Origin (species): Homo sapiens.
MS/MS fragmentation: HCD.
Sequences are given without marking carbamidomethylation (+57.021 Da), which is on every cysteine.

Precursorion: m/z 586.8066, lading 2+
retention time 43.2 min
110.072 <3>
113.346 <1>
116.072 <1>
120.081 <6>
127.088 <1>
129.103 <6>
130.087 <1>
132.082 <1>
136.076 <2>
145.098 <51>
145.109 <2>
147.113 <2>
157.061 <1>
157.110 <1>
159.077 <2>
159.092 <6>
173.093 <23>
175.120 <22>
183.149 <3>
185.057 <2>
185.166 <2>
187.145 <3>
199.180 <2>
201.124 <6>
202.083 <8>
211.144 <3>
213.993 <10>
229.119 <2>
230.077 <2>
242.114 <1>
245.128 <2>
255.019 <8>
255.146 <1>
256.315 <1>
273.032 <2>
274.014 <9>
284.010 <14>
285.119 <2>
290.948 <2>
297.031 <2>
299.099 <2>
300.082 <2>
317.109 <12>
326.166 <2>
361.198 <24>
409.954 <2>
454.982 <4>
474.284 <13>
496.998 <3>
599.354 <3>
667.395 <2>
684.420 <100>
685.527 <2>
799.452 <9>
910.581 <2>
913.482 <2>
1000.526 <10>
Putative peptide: TASNDPLLWR (confident)
Formula: C52H81N15O16
Explained intensity: 71%
Backbone bonds with an ion: 6 of 9
From protein: F-box only protein 7 (FBXO7, Q9Y3I1)
Residues whose order the peaks leave open: T1-A2, S3-N4, P6-L7
Annotation:
y5: 684.420
a2: 145.098
y2: 361.198
b2: 173.093
y1: 175.120
y3: 474.284
internal SND: 317.109
y8: 1000.526
y6: 799.452
internal SN: 202.083
imm W: 159.092
internal PL: 211.144
internal PL-CO: 183.149
internal SND-H2O: 299.099
internal AS: 159.077
y5-NH3: 667.395
internal ND: 230.077
b3-H2O: 242.114
y1-H2O: 157.110